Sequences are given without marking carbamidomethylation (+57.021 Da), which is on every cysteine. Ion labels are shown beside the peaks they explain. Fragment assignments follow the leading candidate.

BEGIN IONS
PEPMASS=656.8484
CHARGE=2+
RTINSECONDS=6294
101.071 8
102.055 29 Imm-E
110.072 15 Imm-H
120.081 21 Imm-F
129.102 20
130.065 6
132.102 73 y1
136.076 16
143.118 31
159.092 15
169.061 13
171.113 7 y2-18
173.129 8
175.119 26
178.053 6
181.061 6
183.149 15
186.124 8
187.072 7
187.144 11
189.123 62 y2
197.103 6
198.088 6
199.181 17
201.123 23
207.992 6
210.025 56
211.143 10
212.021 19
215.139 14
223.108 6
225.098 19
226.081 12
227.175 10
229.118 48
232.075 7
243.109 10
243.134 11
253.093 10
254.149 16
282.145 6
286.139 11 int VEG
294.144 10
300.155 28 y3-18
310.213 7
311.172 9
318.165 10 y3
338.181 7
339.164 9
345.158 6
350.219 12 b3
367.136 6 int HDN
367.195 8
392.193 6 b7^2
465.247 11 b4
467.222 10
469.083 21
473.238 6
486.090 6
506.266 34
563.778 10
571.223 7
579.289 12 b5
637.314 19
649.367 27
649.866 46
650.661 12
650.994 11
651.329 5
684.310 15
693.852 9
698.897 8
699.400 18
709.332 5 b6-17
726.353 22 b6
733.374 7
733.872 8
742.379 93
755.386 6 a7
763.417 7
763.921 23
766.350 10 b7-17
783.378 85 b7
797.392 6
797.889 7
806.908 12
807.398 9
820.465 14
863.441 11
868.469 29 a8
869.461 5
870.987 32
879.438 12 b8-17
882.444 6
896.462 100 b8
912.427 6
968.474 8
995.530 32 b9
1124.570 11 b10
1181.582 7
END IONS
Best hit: VIHDNFGIVEGL (firm)
PTMs: none
Chemical formula: C60H93N15O18
Mass error: -0.0 ppm
Explained intensity: 36%
Cleavages seen: 9 of 11
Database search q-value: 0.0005
Protein match: Glyceraldehyde-3-phosphate dehydrogenase (GAPDH, P04406)
Measured neutral mass: 1311.682 Da

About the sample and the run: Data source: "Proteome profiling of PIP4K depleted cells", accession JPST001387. Taxon: Homo sapiens. Sample conditions: strain: U2OS; material: cells. The digestion used trypsin. For these measurements the instrument was Q Exactive.